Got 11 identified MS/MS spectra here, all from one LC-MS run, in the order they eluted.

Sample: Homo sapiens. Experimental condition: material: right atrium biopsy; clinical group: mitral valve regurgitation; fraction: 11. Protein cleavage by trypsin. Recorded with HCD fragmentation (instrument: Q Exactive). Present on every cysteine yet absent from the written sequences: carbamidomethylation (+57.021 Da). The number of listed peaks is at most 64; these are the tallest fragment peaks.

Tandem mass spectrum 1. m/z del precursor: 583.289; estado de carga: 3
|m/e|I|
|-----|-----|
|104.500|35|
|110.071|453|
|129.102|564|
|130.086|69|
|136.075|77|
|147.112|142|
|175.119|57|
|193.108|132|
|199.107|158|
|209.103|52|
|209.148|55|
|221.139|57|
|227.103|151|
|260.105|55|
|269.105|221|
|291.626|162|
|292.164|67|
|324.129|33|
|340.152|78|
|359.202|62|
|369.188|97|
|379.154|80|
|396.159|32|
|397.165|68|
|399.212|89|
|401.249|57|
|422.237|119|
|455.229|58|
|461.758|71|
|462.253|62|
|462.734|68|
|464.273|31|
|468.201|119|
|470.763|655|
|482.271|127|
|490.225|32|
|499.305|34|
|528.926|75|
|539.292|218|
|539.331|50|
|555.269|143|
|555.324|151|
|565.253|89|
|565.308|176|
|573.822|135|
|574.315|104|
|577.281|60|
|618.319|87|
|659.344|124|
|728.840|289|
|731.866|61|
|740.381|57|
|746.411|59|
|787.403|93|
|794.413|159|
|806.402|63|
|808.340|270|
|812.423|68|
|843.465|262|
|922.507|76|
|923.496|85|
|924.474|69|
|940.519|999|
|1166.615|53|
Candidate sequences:
1. HMQANPEPPKKNNDK - 0.99
Identified fragments: immonium H = 110.071; y1-H2O = 129.102; y1-NH3 = 130.086; y1 = 147.112; internal-PE-CO = 199.107; internal-PE = 227.103; internal-MQ = 260.105; b2 = 269.105; b5++ = 291.626; b6++ = 340.152; b3-H2O = 379.154; b7-NH3++ = 396.159; b3 = 397.165; y7++ = 422.237; y8-H2O++ = 461.758; y8-NH3++ = 462.253; b4 = 468.201; y8++ = 470.763; y4 = 490.225; p-H2O+++ = 577.281; y5 = 618.319; y13-NH3++ = 731.866; y13++ = 740.381; y6 = 746.411; b7 = 808.340; y7 = 843.465; y8-H2O = 922.507; y8-NH3 = 923.496; y8 = 940.519; y10 = 1166.615

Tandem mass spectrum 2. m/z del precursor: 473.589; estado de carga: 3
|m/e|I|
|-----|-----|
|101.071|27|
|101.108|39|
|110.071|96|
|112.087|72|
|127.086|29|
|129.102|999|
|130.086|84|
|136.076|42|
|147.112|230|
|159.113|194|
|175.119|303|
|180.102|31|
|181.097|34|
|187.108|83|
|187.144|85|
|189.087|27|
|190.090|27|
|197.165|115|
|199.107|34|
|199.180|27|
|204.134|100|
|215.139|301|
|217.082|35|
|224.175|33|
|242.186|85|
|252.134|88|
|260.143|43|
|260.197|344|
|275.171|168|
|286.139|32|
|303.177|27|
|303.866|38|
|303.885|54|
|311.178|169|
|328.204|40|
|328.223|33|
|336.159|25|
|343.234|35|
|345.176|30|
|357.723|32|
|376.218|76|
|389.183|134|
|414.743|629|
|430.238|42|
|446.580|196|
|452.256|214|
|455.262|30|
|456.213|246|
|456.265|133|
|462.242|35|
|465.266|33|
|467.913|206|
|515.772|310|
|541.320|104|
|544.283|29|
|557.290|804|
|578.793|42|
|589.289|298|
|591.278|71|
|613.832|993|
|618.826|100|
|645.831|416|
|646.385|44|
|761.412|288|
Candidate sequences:
1. KLM(+15.99)SDNGVRVQR - 0.99
Identified fragments: immonium Q = 101.071; a1 = 101.108; immonium R-NH3 = 112.087; y1 = 175.119; b2-H2O = 224.175; b2 = 242.186; y2 = 303.177; y6++ = 357.723; y7++ = 414.743; p-CH4SO+++ = 452.256; p-NH3+++ = 467.913; y9++ = 515.772; y4-NH3 = 541.320; y10-CH4SO++ = 557.290; y10++ = 589.289; b5 = 591.278; y11-CH4SO++ = 613.832; y11++ = 645.831

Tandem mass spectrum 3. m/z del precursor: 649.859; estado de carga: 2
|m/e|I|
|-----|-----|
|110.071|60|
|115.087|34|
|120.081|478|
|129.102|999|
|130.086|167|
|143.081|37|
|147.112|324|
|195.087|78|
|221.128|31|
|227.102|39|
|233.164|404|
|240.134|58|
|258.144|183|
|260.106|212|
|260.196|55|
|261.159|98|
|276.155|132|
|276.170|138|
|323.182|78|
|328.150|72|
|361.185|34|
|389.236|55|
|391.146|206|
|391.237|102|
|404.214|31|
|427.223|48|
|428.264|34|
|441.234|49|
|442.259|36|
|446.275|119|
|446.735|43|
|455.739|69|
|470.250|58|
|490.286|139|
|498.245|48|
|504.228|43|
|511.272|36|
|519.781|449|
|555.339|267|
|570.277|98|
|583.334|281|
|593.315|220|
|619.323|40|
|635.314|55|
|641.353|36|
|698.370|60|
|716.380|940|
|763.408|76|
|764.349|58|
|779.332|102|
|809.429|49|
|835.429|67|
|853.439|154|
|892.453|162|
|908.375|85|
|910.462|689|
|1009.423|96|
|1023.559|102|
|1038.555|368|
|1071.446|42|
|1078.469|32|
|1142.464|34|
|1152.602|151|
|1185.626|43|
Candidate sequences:
1. LFKGHPETLEK - 0.99
Identified fragments: immonium H = 110.071; immonium F = 120.081; y1-H2O = 129.102; y1-NH3 = 130.086; y1 = 147.112; internal-GH = 195.087; internal-PE = 227.102; a2 = 233.164; y2-H2O = 258.144; b2 = 261.159; y2 = 276.155; internal-FK = 276.170; internal-KGH = 323.182; internal-PET = 328.150; y3 = 389.236; y7++ = 427.223; b4-H2O = 428.264; internal-PETL = 441.234; b4 = 446.275; b8-H2O++ = 446.735; b8++ = 455.739; internal-FKGH = 470.250; y4 = 490.286; y9-NH3++ = 511.272; y9++ = 519.781; a5 = 555.339; internal-PETLE = 570.277; b5 = 583.334; y10++ = 593.315; y5 = 619.323; y6-H2O = 698.370; y6 = 716.380; b7 = 809.429; y7-H2O = 835.429; y7 = 853.439; b9 = 1023.559; y9 = 1038.555; b10 = 1152.602; y10 = 1185.626

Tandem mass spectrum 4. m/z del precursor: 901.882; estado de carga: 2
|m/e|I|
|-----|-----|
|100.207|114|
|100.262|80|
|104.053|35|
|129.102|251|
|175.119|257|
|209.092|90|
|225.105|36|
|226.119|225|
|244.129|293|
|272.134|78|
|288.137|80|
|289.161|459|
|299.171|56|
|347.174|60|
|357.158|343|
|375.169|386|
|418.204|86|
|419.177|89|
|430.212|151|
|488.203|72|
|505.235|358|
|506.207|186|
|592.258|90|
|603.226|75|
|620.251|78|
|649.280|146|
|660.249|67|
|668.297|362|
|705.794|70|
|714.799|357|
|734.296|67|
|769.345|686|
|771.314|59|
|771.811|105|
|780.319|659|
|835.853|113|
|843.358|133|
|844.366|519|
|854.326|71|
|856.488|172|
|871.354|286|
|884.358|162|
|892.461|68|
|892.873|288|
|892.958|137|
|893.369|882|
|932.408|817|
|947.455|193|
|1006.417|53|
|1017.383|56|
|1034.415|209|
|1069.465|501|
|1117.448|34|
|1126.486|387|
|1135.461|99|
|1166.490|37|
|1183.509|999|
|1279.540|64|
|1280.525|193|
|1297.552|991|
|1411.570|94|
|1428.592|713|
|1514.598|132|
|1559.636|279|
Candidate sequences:
1. DKMMNGGHYTYSENR - 0.99
Identified fragments: immonium M = 104.053; y1 = 175.119; b2-H2O = 226.119; b2 = 244.129; y2-NH3 = 272.134; y2 = 289.161; a3 = 347.174; b3-H2O = 357.158; b3 = 375.169; y3 = 418.204; b4-H2O = 488.203; y4 = 505.235; b4 = 506.207; y10++ = 592.258; b5-NH3 = 603.226; b5 = 620.251; y11++ = 649.280; b6-NH3 = 660.249; y5 = 668.297; y12-H2O++ = 705.794; y12++ = 714.799; b7 = 734.296; y6 = 769.345; y13-H2O++ = 771.314; y13-NH3++ = 771.811; y13++ = 780.319; y14-NH3++ = 835.853; a8 = 843.358; y14++ = 844.366; b8-NH3 = 854.326; b8 = 871.354; p-H2O++ = 892.873; p-NH3++ = 893.369; y7 = 932.408; a9 = 1006.417; b9-NH3 = 1017.383; b9 = 1034.415; y8 = 1069.465; b10-H2O = 1117.448; y9 = 1126.486; b10 = 1135.461; y10-NH3 = 1166.490; y10 = 1183.509; y11-H2O = 1279.540; b11-H2O = 1280.525; y11 = 1297.552; y12-NH3 = 1411.570; y12 = 1428.592; b13 = 1514.598; y13 = 1559.636

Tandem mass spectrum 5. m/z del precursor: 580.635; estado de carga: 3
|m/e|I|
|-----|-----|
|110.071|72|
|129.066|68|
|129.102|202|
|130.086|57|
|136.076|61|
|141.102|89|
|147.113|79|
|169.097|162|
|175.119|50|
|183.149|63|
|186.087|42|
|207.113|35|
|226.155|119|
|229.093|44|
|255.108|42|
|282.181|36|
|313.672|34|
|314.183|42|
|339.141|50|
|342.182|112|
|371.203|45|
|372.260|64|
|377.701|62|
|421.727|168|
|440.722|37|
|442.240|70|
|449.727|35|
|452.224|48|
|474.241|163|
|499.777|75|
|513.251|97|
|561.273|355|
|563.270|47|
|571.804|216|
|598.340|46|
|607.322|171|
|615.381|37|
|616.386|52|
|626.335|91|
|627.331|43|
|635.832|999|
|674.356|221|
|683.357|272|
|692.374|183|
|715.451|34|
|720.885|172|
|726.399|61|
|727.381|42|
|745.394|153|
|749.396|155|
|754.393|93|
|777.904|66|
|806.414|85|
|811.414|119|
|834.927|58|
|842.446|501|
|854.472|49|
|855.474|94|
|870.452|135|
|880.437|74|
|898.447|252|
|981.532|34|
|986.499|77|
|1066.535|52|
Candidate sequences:
1. RAGGGGGLGAGSPALSGGQGR - 0.99
Identified fragments: internal-AG = 129.066; internal-PA-CO = 141.102; internal-PA = 169.097; y1 = 175.119; internal-GQ = 186.087; internal-GGGG = 229.093; internal-PAL = 282.181; b8++ = 313.672; b10++ = 377.701; y9++ = 421.727; b12-H2O++ = 440.722; b12++ = 449.727; y5 = 474.241; b7 = 513.251; y6 = 561.273; a8 = 598.340; b8 = 626.335; y7 = 674.356; b9 = 683.357; a10 = 726.399; y8-H2O = 727.381; y8 = 745.394; b10 = 754.393; b11 = 811.414; y9 = 842.446; p++ = 870.452; b12-H2O = 880.437; b12 = 898.447; y11 = 986.499; b14 = 1066.535

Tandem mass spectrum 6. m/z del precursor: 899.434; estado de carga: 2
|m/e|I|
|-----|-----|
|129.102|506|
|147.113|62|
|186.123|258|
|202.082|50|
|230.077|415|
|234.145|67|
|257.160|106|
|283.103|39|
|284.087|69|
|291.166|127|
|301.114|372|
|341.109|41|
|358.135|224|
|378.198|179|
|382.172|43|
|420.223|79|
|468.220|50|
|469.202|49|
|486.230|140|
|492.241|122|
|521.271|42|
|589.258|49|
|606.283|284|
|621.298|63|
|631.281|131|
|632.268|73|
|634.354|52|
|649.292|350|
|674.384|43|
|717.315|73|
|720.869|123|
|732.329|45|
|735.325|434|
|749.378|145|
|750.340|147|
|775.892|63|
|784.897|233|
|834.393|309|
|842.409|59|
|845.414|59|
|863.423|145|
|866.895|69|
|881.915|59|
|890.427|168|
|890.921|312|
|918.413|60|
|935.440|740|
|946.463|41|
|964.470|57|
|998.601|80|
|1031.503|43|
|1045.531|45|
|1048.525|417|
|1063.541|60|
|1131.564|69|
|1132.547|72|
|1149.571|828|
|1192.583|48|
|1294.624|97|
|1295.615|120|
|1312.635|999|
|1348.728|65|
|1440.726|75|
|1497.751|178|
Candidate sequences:
1. NDAGKYTLTVENNSGSK - 0.99
Identified fragments: y1-H2O = 129.102; y1 = 147.113; internal-GK = 186.123; a2 = 202.082; b2 = 230.077; y2 = 234.145; internal-AGK = 257.160; b3-H2O = 283.103; b3-NH3 = 284.087; y3 = 291.166; b3 = 301.114; b4-NH3 = 341.109; b4 = 358.135; y4 = 378.198; internal-AGKY = 420.223; y9++ = 468.220; b5-NH3 = 469.202; b5 = 486.230; y5 = 492.241; y6-NH3 = 589.258; y6 = 606.283; a6 = 621.298; b6-H2O = 631.281; b6-NH3 = 632.268; b6 = 649.292; y7-H2O = 717.315; y13++ = 720.869; b7-H2O = 732.329; y7 = 735.325; y14++ = 749.378; b7 = 750.340; y15-H2O++ = 775.892; y15++ = 784.897; y8 = 834.393; y16++ = 842.409; b8-H2O = 845.414; b8 = 863.423; p-H2O++ = 890.427; p-NH3++ = 890.921; y9-NH3 = 918.413; y9 = 935.440; b9-H2O = 946.463; b9 = 964.470; y10-NH3 = 1031.503; b10-H2O = 1045.531; y10 = 1048.525; b10 = 1063.541; y11-H2O = 1131.564; y11-NH3 = 1132.547; y11 = 1149.571; b11 = 1192.583; y12-H2O = 1294.624; y12-NH3 = 1295.615; y12 = 1312.635; y13 = 1440.726; y14 = 1497.751

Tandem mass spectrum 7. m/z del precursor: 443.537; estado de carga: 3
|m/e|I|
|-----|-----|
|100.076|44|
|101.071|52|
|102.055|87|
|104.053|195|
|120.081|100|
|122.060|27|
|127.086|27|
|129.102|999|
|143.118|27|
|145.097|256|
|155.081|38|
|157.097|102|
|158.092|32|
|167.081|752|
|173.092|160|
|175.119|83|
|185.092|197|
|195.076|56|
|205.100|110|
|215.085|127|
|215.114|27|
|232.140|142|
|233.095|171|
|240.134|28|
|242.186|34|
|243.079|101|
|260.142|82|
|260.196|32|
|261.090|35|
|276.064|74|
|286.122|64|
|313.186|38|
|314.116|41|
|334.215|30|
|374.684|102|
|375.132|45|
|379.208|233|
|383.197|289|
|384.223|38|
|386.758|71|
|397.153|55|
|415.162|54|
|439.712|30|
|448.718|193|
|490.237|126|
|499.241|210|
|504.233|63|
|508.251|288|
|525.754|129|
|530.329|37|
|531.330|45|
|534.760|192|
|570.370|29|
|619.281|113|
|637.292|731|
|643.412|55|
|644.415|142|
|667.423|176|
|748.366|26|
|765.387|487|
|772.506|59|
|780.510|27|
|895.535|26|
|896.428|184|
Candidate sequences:
1. EMATMKEEFGR - 0.99
Identified fragments: a1 = 102.055; immonium M = 104.053; immonium F = 120.081; y1-NH3 = 158.092; y1 = 175.119; y2-NH3 = 215.114; y2 = 232.140; a2 = 233.095; b2-H2O = 243.079; internal-MK = 260.142; b2 = 261.090; b3-H2O = 314.116; y6-NH3++ = 374.684; y3 = 379.208; y6++ = 383.197; b4-H2O = 415.162; y7-H2O++ = 439.712; y7++ = 448.718; y4-H2O = 490.237; y8++ = 499.241; y4 = 508.251; y9-H2O++ = 525.754; y9++ = 534.760; y5-H2O = 619.281; y5 = 637.292; y6-NH3 = 748.366; y6 = 765.387; y7 = 896.428
Likely co-fragmented peptide: TAVCDIPPRGLK (3+), giving b2 = 173.092; y2 = 260.196; y5 = 570.370; y6 = 667.423; y7 = 780.510; y8 = 895.535

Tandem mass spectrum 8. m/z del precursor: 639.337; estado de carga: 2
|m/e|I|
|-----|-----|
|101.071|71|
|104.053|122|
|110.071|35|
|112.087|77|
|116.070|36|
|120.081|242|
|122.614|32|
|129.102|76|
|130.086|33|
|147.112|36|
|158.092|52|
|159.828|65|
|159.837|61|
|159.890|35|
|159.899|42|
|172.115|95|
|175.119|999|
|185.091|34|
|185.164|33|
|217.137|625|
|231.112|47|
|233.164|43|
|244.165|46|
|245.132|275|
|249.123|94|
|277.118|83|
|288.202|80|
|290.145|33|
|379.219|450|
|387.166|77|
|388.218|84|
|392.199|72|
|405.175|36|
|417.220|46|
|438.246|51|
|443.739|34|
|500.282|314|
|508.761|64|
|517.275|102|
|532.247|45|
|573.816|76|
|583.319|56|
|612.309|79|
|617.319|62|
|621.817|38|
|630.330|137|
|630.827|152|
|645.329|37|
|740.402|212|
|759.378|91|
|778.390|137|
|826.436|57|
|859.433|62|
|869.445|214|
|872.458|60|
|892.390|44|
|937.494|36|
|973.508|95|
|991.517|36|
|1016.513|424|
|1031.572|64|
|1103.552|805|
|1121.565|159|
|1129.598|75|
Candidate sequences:
1. MLFETRPLDR - 0.99
Identified fragments: immonium M = 104.053; immonium R-NH3 = 112.087; immonium F = 120.081; y1-NH3 = 158.092; y1 = 175.119; a2 = 217.137; b2 = 245.132; internal-FE-CO = 249.123; internal-FE = 277.118; y2 = 290.145; y6++ = 379.219; b3 = 392.199; y7++ = 443.739; y4 = 500.282; y8-NH3++ = 508.761; y8++ = 517.275; y9++ = 573.816; p-H2O++ = 630.330; p-NH3++ = 630.827; y6-NH3 = 740.402; b6 = 778.390; y7-NH3 = 869.445; y8-NH3 = 1016.513; b9 = 1103.552; y9-NH3 = 1129.598

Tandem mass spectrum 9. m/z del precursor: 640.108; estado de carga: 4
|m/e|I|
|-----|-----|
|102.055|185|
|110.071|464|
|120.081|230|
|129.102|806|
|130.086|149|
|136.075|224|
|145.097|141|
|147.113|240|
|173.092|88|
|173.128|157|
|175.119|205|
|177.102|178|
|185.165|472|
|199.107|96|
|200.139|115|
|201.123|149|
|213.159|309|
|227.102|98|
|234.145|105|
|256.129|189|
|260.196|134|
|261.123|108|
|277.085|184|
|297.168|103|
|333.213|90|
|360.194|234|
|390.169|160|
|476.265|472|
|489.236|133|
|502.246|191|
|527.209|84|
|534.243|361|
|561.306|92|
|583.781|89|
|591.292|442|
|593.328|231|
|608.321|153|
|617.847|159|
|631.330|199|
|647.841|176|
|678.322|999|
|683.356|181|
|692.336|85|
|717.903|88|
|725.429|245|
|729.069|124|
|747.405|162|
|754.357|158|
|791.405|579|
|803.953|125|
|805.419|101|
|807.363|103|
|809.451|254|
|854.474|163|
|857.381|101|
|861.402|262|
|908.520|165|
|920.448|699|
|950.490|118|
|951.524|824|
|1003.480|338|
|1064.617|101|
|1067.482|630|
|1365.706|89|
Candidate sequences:
1. ATTVHAVRDTELAKLPEGTLGHIK - 0.90
Identified fragments: immonium E = 102.055; immonium H = 110.071; y1-H2O = 129.102; y1-NH3 = 130.086; a2 = 145.097; y1 = 147.113; b2 = 173.092; b3-H2O = 256.129; y2 = 260.196; y9++ = 476.265; b11++ = 591.292; b12++ = 647.841; b13++ = 683.356; y7 = 725.429; y20+++ = 729.069; b14++ = 747.405; b15++ = 803.953; y8 = 854.474; y9 = 951.524; y10 = 1064.617; b13 = 1365.706
Likely co-fragmented peptide: LVM(+15.99)ELSGEMVR (2+), giving y1 = 175.119; b2 = 213.159; b3 = 360.194; b4 = 489.236; y6 = 678.322; y7 = 791.405; y8 = 920.448; y9 = 1067.482

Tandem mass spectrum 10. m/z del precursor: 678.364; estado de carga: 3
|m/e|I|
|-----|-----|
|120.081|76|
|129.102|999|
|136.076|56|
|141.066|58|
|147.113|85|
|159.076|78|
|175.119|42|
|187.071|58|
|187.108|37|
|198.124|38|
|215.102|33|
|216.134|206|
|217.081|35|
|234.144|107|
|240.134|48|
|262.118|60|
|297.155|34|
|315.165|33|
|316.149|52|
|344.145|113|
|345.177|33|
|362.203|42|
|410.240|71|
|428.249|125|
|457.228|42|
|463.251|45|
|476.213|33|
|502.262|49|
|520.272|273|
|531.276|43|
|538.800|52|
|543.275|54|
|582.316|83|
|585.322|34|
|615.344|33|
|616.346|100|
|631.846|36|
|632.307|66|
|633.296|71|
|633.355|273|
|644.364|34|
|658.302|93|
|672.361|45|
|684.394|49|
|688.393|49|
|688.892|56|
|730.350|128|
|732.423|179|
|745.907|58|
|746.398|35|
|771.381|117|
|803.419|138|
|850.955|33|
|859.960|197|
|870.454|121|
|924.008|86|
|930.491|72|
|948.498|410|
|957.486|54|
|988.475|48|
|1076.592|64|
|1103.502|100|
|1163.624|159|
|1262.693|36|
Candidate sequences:
1. GEKLDDLVSKSEVLGTQSK - 0.99
Identified fragments: y1-H2O = 129.102; y1 = 147.113; a2 = 159.076; b2 = 187.071; internal-VS = 187.108; y2-H2O = 216.134; internal-SE = 217.081; y2 = 234.144; b3-H2O = 297.155; b3 = 315.165; internal-SEV = 316.149; internal-LDD = 344.145; y3-NH3 = 345.177; y3 = 362.203; b4-H2O = 410.240; b4 = 428.249; internal-LDDL = 457.228; y4 = 463.251; y5-H2O = 502.262; y5 = 520.272; y10++ = 538.800; b5 = 543.275; y11++ = 582.316; y6-H2O = 615.344; y12++ = 631.846; y6 = 633.355; b6 = 658.302; p-H2O+++ = 672.361; y13++ = 688.393; y13++ isotope = 688.892; y7 = 732.423; y14++ = 745.907; b7 = 771.381; y15++ = 803.419; y16-H2O++ = 850.955; y16++ = 859.960; b8 = 870.454; y17++ = 924.008; y9-H2O = 930.491; y9 = 948.498; b9 = 957.486; y10 = 1076.592; y11 = 1163.624; y12 = 1262.693

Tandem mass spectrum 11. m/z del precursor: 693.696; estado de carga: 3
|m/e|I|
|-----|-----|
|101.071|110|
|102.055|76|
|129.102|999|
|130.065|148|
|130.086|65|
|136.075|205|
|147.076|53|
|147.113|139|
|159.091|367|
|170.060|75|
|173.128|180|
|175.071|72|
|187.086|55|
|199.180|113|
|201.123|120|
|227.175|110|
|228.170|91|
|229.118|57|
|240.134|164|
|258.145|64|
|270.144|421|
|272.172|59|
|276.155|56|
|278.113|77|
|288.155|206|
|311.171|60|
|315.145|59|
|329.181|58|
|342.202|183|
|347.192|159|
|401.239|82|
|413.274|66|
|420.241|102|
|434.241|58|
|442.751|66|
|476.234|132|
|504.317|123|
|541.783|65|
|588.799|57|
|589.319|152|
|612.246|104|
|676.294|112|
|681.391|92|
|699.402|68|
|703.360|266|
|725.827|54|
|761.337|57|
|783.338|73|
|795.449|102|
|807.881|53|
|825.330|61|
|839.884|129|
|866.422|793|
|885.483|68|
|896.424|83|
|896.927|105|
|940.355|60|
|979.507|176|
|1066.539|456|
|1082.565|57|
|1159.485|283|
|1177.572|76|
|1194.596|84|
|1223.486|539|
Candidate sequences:
1. EKAKELWQSIYNLEAEK - 0.99
Identified fragments: immonium Q = 101.071; a1 = 102.055; y1-H2O = 129.102; y1-NH3 = 130.086; immonium Y = 136.075; y1 = 147.113; immonium W = 159.091; internal-SI-CO = 173.128; internal-SI = 201.123; b2-H2O = 240.134; b2 = 258.145; y2 = 276.155; internal-YN = 278.113; b3-H2O = 311.171; internal-WQ = 315.145; b3 = 329.181; y3 = 347.192; b7-H2O++ = 434.241; y4 = 476.234; b9-H2O++ = 541.783; y10-H2O++ = 588.799; y5 = 589.319; b6-H2O = 681.391; b6 = 699.402; y6 = 703.360; y7 = 866.422; b7 = 885.483; y8 = 979.507; y9 = 1066.539; b9-H2O = 1082.565; y10-NH3 = 1177.572; y10 = 1194.596
Likely co-fragmented peptide: SSILLDVKPWDDETDM(+15.99)AK (3+), giving b2 = 175.071; b3 = 288.155; b4 = 401.239; y7 = 825.330; y8 = 940.355; y10 = 1223.486